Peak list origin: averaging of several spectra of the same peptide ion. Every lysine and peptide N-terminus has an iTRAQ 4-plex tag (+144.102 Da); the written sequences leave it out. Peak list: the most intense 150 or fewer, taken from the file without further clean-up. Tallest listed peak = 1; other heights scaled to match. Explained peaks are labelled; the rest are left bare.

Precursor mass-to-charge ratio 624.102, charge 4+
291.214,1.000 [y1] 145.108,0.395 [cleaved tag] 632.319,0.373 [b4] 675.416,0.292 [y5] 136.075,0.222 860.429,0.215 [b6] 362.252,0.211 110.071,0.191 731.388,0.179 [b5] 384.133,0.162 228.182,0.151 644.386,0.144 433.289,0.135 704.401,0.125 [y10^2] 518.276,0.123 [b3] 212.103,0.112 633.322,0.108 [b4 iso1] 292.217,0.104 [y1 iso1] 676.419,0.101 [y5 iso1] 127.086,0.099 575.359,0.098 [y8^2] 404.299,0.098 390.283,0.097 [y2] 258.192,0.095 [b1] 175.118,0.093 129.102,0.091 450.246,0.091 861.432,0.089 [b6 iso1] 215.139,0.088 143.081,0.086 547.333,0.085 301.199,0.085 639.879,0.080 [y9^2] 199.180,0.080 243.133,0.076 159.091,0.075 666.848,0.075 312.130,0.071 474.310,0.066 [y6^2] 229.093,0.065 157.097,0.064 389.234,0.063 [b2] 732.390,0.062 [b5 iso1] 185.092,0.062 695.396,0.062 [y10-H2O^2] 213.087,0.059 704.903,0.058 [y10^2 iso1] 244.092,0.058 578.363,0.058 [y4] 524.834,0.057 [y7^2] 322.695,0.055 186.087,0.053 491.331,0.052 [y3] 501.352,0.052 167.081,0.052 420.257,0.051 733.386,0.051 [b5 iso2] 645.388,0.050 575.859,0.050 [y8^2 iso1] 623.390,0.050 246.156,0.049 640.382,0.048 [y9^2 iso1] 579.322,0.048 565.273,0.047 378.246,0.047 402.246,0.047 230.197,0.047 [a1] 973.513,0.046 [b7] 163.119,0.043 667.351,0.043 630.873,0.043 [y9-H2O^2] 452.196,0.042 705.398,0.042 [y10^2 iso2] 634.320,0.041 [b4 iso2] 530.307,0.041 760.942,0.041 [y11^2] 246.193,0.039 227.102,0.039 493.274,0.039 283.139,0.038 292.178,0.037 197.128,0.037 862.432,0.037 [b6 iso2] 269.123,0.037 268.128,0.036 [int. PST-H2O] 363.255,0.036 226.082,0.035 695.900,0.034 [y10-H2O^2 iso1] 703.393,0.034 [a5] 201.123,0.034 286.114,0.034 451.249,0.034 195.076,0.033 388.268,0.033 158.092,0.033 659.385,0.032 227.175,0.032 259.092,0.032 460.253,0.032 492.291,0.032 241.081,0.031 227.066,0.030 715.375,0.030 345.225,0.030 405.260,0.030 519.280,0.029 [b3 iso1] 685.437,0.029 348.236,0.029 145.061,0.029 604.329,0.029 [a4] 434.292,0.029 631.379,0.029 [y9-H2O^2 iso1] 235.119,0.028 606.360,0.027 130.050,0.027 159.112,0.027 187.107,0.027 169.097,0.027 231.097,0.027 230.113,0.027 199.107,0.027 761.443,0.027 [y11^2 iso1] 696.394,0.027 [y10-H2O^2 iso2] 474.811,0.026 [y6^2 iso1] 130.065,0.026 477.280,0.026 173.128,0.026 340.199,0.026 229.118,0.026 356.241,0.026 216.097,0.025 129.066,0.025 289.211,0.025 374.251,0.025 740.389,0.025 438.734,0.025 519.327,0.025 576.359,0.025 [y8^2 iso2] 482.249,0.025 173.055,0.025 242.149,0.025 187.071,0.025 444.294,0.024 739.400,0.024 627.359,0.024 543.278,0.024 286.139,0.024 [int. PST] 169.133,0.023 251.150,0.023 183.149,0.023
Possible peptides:
1) IMENVELIEETTKPSTVK | very high
Modifications: only the fixed ones | Theoretical neutral mass: 2492.3773 Da | Share of listed intensity explained: 47% | Bond coverage: 17 of 17 | Stretches of unproven order: none

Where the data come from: The analysed material came from Plasmodium falciparum. Fragmentation was carried out by HCD.